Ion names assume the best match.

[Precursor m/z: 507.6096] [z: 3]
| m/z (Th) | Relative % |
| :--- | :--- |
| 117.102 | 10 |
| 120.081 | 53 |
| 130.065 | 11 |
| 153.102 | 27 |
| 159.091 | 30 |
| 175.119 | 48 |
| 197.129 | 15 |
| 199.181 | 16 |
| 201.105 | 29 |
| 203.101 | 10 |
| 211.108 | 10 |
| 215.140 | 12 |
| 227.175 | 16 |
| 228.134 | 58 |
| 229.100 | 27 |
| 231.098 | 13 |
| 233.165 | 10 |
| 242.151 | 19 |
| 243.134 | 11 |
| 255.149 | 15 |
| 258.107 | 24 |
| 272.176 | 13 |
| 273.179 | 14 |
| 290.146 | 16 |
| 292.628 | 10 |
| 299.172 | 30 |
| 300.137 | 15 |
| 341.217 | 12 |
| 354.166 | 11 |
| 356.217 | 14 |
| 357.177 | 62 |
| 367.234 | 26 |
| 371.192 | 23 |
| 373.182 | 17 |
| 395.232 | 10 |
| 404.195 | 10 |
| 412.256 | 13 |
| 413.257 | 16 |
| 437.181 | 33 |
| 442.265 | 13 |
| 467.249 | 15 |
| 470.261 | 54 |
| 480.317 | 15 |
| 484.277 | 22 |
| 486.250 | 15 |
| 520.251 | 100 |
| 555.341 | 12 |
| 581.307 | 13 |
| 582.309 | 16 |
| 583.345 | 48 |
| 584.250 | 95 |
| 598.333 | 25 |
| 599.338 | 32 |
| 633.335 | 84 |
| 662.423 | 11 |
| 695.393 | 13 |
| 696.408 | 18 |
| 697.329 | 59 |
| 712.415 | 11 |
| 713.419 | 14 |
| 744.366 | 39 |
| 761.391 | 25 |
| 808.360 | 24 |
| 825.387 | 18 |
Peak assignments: 520.251 [y4-CH4SO], 584.250 [y4], 633.335 [y5-CH4SO], 357.177 [b3], 697.329 [y5], 228.134 [b2], 470.261 [b4], 120.081 [immonium F], 175.119 [y1], 583.345 [b5], 437.181 [y3], 761.391 [y6-CH4SO], 808.360 [y6-NH3], 371.192 [QEI internal], 484.277 [QEIL internal], 825.387 [y6], 373.182 [y3-CH4SO], 290.146 [y2], 356.217 [EIL internal], 442.265 [a4], 404.195 [y6-H2O++], 211.108 [b2-NH3], 292.628 [y4++]
ID: VQEILLQIFM[Oxidation]DR
Match confidence: 0.99
Modified residues: oxidation on M10
Elemental formula: C68H113N17O20S
Share of listed intensity explained: 56%
Measured neutral mass: 1519.807 Da

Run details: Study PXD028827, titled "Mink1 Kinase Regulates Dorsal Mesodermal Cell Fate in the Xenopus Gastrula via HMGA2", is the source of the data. Sampled organism(s): Xenopus tropicalis. Experimental condition: material: whole embryo lysate, soluble fraction; genotype: mink1 crispant; treatment: Cas9 with mink1 sgRNA injection; time: stage 12. For these measurements the instrument was LTQ Orbitrap Elite.